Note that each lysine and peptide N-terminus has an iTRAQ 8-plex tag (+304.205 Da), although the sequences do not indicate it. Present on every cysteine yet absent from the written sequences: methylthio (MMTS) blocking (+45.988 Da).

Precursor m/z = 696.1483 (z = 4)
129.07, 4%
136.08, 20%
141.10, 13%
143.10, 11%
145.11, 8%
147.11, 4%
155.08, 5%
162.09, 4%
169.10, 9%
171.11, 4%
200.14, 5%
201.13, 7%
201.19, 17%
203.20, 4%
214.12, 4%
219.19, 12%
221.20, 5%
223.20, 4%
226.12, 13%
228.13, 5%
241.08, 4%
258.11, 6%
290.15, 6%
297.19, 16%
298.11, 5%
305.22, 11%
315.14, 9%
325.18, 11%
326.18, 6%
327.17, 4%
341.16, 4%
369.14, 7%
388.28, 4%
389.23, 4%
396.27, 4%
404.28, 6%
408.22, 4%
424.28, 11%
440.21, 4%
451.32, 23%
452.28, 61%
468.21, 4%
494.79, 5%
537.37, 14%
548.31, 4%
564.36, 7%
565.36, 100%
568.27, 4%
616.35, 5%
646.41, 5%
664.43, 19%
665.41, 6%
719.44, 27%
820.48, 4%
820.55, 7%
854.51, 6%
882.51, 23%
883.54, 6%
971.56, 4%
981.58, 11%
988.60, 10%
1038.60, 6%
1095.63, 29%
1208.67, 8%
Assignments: [(451.32, "y1"), (664.43, "y3"), (988.60, "y7"), (452.28, "b1"), (565.36, "b2"), (719.44, "b4"), (882.51, "b5"), (981.58, "b6"), (1038.60, "b7"), (1095.63, "b8"), (424.28, "a1"), (537.37, "a2"), (854.51, "a5"), (155.08, "internal PG"), (169.10, "internal PA"), (171.11, "internal GI"), (201.13, "internal VT"), (214.12, "internal VN"), (226.12, "internal PAG"), (228.13, "internal GGI"), (258.11, "internal QE"), (327.17, "internal TPAG"), (136.08, "immonium Y")]
Proposed sequence: FLPGYVGGIQEGAVTPAGVVNK
Estimated confidence: very likely, 90%
Theoretical neutral mass: 2780.5686 Da | Precursor error: -1.6 ppm | Share of listed intensity explained: 61% | Bond coverage: 10 of 21 | Protein match: 7-dehydrocholesterol reductase (DHCR7, Q9UBM7) | Residues: 121-142 | Taxon: Homo sapiens | Measured neutral mass: 2780.564 Da

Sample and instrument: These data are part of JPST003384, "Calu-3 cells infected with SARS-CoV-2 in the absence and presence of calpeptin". Taxonomy: Homo sapiens. Recorded for this sample: strain: Calu-3; material: cells. Peptides were produced with trypsin as the protease. The mass spectrometer used for acquisition was TripleTOF 5600.